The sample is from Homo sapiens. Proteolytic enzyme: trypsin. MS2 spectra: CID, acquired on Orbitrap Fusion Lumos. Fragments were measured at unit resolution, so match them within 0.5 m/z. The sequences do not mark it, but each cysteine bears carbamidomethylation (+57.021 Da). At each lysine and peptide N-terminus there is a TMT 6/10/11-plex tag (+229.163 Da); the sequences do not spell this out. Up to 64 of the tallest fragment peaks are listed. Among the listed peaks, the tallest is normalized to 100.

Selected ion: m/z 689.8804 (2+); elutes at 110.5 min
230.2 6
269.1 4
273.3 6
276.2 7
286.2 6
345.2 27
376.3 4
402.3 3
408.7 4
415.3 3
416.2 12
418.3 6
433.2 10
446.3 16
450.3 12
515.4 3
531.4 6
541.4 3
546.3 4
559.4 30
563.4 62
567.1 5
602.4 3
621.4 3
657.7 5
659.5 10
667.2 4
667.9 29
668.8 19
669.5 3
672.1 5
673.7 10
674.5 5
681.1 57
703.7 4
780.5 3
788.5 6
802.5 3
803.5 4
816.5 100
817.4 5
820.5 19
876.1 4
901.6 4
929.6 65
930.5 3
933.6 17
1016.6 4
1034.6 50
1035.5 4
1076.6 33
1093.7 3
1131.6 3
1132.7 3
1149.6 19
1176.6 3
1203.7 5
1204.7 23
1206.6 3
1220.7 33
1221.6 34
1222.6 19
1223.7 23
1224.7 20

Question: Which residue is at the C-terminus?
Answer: Arginine, symbol R.

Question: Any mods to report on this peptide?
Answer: None to report.

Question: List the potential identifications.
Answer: DTLQEIFQR
Posterior probability: 99%

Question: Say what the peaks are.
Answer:
y3: 450.3
y4: 563.4
y6: 820.5
y7: 933.6
y8: 1034.6
b1: 345.2
b2: 446.3
b3: 559.4
b5: 816.5
b6: 929.6
b7: 1076.6
b8: 1204.7
y2-NH3: 286.2
y3-NH3: 433.2
y4-NH3: 546.3
y6-H2O: 802.5
y6-NH3: 803.5
y8-H2O: 1016.6
b3-H2O: 541.4
b4-H2O: 669.5
a2: 418.3
a3: 531.4
a4: 659.5
a5: 788.5
a6: 901.6
parent-H2O²⁺: 681.1
b5 M+1: 817.4
b6 M+1: 930.5
y8 M+1: 1035.5

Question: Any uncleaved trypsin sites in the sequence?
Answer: No missed cleavages.

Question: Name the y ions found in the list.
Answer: y3, y4, y6, y7 and y8.

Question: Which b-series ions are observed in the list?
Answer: b1, b2, b3, b5, b6, b7 and b8.

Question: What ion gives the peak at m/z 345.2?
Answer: m/z 345.2 is due to b1, that is, the first residue (D), charge 1+.